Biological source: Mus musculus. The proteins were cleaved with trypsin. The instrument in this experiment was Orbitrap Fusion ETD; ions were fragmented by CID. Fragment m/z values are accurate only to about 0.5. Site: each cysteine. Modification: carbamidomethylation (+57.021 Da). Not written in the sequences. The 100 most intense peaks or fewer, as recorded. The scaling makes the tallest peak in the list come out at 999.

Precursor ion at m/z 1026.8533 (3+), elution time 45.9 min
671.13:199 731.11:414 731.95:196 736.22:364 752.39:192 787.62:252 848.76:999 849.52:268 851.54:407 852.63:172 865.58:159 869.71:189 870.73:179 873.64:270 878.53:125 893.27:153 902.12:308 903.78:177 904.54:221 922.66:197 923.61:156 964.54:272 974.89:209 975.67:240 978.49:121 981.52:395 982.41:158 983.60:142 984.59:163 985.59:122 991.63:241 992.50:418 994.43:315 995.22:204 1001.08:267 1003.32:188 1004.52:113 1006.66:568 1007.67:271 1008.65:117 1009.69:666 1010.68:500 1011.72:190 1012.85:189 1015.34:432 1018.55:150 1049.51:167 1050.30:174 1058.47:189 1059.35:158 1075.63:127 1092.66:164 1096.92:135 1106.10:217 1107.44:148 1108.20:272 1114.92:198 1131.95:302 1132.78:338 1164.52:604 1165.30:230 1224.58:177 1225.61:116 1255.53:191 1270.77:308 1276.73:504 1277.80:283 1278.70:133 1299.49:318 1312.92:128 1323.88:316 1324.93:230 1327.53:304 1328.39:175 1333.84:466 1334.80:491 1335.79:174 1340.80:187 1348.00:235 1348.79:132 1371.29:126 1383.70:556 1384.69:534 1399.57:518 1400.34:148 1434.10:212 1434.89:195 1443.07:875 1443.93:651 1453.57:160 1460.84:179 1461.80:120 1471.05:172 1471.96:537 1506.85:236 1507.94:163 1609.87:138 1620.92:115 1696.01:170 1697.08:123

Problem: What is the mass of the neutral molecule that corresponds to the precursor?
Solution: 3077.538 Da, i.e. (m/z − 1.00728) × 3.

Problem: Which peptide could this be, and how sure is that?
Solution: HGSGSGGPDLVQYQPQHGPGLSAPQGLAPLR
Probability: 99%

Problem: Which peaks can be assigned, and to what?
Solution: y15++ (736.22) | b9 (752.39) | y17++ (848.76) | y8 (851.54) | y8 isotope (852.63) | b17++ (873.64) | b18++ (902.12) | y9 (922.66) | b11 (964.54) | y30+++ (981.52) | y10-H2O (991.63) | y19++ (994.43) | y10 (1009.69) | y10 isotope (1010.68) | b12 (1092.66) | y22++ (1164.52) | b13 or b26++ (1255.53) | y13 (1276.73) | y13 isotope (1277.80) | y26++ (1327.53) | y14 (1333.84) | b28++ (1348.00) | b14 (1383.70) | b14 isotope (1384.69) | y28++ (1399.57) | y29++ (1443.07) | y17 (1696.01) | y17 isotope (1697.08)

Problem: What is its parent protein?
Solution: Protein bassoon (Bsn, O88737), residues 2120 to 2150.

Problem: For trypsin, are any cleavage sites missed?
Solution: No missed sites.

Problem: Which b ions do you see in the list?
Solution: b9, b11, b12, b14, b17, b18 and b28.